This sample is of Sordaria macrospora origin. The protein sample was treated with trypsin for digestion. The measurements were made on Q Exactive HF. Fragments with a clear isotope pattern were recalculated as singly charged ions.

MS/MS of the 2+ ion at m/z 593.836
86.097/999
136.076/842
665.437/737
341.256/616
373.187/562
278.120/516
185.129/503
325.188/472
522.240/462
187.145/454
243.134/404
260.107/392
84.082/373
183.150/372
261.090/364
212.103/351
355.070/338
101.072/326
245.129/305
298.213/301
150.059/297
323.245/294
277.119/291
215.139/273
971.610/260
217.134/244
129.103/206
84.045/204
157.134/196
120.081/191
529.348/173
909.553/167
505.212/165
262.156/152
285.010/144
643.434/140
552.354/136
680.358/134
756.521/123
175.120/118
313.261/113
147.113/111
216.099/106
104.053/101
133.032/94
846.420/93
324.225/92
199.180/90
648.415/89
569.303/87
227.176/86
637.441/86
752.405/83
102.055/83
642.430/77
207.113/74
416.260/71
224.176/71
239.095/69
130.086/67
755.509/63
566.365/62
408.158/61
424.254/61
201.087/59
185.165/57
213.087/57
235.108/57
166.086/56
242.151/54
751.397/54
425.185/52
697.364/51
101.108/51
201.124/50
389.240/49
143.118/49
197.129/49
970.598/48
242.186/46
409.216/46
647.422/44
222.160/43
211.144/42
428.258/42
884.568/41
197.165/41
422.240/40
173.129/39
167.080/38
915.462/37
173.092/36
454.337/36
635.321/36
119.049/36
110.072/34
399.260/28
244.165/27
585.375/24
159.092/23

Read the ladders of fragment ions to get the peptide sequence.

Precursor (2+) at m/z 593.836: neutral mass 1185.657 Da.

y series | from C-terminus | start H2O + H+ (19.018):
y1 150.059: +131.041 = M
y2 278.120: +128.061 = Q
y3 425.185: +147.065 = F
y4 522.240: +97.055 = P
y5 635.321: +113.081 = L/I
y7 846.420: +211.099 = a gap (could be N + P, in either order)
Delta mass, final y ion to intact peptide (MH+): 340.24 = a gap (residues unknown)

b ladder from the N-terminus, baseline proton = 1.007:
b2 242.186: +241.179 = a gap (could be K + L/I, in either order)
b3 341.256: +99.070 = V
b5 552.354: +211.098 = a gap (could be N + P, in either order)
b6 665.437: +113.083 = L/I
b8 909.553: +244.116 = a gap (could be F + P, or L/I + M, in either order)
From the last b ion up to MH+ less water: 259.10 = a gap (could be C(+57.02) + V, or M + Q, in either order)

From these steps alone: [241.179 Da]V[211.098 Da]LPFQM. Leu and Ile weigh the same, so both are written L.

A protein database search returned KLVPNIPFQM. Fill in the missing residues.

Gap 241.179 -> KL (241.179)
Gap 211.098 -> PN (211.096)
Whole peptide: calculated 1185.658 Da, measured 1185.657.

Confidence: 99%
Fragment annotation: 84.045 (Q-NH3 immonium) | 84.082 (K-NH3 immonium) | 86.097 (L/I immonium) | 101.072 (Q immonium) | 101.108 (a_1) | 104.053 (M immonium) | 120.081 (F immonium) | 150.059 (y_1) | 224.176 (b_2-H2O) | 242.186 (b_2) | 260.107 (y_2-H2O) | 261.090 (y_2-NH3) | 278.120 (y_2) | 313.261 (a_3) | 323.245 (b_3-H2O) | 324.225 (b_3-NH3) | 325.188 (int(PNI)) | 341.256 (b_3) | 373.187 (int(PFQ)) | 408.158 (y_3-NH3) | 422.240 (int(PNIP)) | 424.254 (int(LVPN)) | 425.185 (y_3) | 505.212 (y_4-NH3) | 522.240 (y_4) | 552.354 (b_5) | 635.321 (y_5) | 637.441 (a_6) | 647.422 (b_6-H2O) | 648.415 (b_6-NH3) | 665.437 (b_6) | 697.364 (int(PNIPFQ)) | 846.420 (y_7) | 909.553 (b_8)